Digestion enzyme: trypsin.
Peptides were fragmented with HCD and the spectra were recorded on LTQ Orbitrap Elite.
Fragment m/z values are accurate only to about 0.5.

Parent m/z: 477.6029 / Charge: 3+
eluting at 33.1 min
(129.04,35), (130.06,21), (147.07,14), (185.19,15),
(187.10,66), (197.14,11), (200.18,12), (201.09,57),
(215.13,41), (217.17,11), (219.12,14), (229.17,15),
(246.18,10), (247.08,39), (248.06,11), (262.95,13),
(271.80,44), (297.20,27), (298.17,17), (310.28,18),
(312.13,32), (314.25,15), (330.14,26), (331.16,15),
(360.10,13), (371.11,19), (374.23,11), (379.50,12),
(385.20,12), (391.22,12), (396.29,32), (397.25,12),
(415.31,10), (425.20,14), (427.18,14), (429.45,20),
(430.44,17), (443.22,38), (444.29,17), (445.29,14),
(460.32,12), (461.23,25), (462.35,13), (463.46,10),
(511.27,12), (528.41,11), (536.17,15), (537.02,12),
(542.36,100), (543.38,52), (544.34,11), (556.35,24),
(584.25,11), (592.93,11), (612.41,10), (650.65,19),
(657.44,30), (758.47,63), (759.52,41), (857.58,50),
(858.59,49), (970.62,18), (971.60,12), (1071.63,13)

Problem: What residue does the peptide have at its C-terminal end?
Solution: Lysine, symbol K.

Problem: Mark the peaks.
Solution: 147.07 = y1+ +K, 246.18 = y2+ +V, 374.23 = y3+ +K, 542.36 = y5+ +PA, 271.80 = y5++, 657.44 = y6+ +D, 758.47 = y7+ +T, 857.58 = y8+ +V, 429.45 = y8++, 970.62 = y9+ +I, 1071.63 = y10+ +T, 592.93 = y11++ +I, 650.65 = y12++ +D, 247.08 = b2+ +MD, 360.10 = b3+ +I, 461.23 = b4+ +T, 129.04 = y1-H2O+, 443.22 = b4-H2O+, 556.35 = b5-H2O+, 219.12 = a2+, 229.17 = y2-NH3+ or b2-H2O+, 971.60 = y9+ iso1

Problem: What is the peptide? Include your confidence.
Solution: MDITIVTDPAKVK, 99%

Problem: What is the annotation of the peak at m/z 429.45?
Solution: It is y8++ at m/z 429.45: the last 8 residues (VTDPAKVK), charge 2+.

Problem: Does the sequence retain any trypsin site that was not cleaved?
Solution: Missed cleavages: 1; C-terminal to K11.